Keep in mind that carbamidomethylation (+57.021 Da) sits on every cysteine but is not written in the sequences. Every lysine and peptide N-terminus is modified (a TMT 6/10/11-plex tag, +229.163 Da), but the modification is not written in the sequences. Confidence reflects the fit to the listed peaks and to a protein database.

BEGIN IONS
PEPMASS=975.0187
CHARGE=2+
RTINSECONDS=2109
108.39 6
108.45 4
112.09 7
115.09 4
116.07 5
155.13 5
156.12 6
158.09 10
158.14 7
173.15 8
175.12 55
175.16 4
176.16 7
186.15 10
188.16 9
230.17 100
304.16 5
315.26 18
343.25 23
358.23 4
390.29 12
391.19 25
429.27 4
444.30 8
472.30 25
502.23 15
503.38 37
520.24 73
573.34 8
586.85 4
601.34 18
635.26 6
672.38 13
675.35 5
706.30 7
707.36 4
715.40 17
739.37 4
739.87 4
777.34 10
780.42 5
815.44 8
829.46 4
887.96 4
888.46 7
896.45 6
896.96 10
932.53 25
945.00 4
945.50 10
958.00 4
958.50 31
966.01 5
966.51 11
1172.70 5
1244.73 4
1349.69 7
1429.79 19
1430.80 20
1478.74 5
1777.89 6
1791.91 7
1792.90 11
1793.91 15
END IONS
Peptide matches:
#1 LEEAE(+14.02)KAADESER: highly likely, 90%
Modifications: methylation on E5 | Theoretical neutral mass: 1948.0155 Da | Matched intensity: 64% | Backbone bonds with an ion: 12 of 12 | Order not fixed by the main ion series: none
Explained peaks: 230.17 [tag ion], 520.24 [y(4)], 175.12 [y(1)], 391.19 [y(3)], 472.30 [b(2)], 343.25 [b(1)], 1430.80 [b(9) isotope], 1429.79 [b(9)], 315.26 [a(1)], 601.34 [b(3)], 715.40 [b(9)^2+], 502.23 [y(4)-18], 672.38 [b(4)], 966.51 [prec-17^2+], 777.34 [y(7)], 158.09 [y(1)-17], 444.30 [a(2)], 573.34 [a(3)], 815.44 [b(5)], 706.30 [y(6)], 112.09 [immonium R-17], 888.46 [b(12)^2+ isotope], 635.26 [y(5)], 966.01 [prec-18^2+], 304.16 [y(2)], 1172.70 [b(6)], 739.87 [y(11)^2+ isotope], 887.96 [b(12)^2+], 586.85 [b(6)^2+], 739.37 [y(11)^2+]

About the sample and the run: Sample from Mus musculus. Proteins were subjected to digestion with trypsin. Instrument: Q Exactive; fragmentation: HCD.